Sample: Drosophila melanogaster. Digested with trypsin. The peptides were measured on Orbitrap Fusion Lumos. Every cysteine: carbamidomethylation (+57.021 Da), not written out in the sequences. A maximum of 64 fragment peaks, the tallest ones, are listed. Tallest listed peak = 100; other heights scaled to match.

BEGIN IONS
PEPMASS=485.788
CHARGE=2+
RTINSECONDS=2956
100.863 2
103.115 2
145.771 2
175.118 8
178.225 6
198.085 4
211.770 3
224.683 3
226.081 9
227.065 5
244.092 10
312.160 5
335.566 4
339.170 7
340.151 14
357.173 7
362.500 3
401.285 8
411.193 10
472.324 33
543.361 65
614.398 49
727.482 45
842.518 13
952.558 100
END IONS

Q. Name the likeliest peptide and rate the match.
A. QDLAAAILR
How sure: 99%
Other contenders: none

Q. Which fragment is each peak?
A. {"y1": 175.118, "b2-H2O": 226.081, "b2-NH3": 227.065, "b2": 244.092, "b3-H2O": 339.170, "b3-NH3": 340.151, "b3": 357.173, "y3": 401.285, "y4": 472.324, "y5": 543.361, "y6": 614.398, "y7": 727.482}

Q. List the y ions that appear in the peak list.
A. y1, y3, y4, y5, y6 and y7.